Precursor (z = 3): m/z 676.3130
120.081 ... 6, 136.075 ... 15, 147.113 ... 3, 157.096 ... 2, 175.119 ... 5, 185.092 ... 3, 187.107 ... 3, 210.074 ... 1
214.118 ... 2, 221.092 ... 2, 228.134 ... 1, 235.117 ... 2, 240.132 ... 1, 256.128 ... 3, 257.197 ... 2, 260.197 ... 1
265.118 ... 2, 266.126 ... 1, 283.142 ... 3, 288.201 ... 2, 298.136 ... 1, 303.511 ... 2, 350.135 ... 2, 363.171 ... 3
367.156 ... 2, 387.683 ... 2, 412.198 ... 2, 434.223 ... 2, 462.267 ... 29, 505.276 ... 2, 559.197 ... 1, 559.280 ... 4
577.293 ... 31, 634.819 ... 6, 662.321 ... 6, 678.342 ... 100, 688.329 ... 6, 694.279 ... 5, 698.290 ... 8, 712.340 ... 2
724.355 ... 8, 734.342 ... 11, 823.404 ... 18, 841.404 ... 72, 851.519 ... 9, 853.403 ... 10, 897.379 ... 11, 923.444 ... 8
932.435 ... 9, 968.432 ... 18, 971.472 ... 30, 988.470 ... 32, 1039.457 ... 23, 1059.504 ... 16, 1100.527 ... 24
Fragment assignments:
y1 +R: 175.119
y2 +L: 288.201
y4 +SS: 462.267
y5 +D: 577.293
y6 +T: 678.342
y7 +Y: 841.404
y8 +F: 988.470
y9 +A: 1059.504
y17^2+: 932.435
b2 +YG: 221.092
b3 +E: 350.135
b6 +NPH: 698.290
b8 +QA: 897.379
b9 +A: 968.432
b10 +A: 1039.457
y5-H2O: 559.280
y7-H2O^2+: 412.198
internal-AAA: 214.118
internal-PH: 235.117
internal-YT: 265.118
internal-HQ: 266.126
imm F: 120.081
imm Y: 136.075
Suggested sequence: YGENPHQAAAFYTDSSLR
Certainty: secure
Precursor error: -0.4 ppm
Share of listed intensity explained: 69%
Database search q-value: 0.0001
From protein: MGS-like domain-containing protein (CHLRE_12g537581v5, A0A2K3D597)
Position in protein: 212-229
Observed mass: 2025.917 Da
Residues the ladder does not order: N4-H6, Q7-A8

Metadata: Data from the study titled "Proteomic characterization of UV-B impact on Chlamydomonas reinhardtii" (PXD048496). The sample derives from Chlamydomonas reinhardtii. Experimental condition: material: cells, membrane-enriched pellet; treatment: control (UV-B blocked); time: 16 h; medium: High Salt Medium. Proteolysis: trypsin. Source instrument: Q Exactive HF.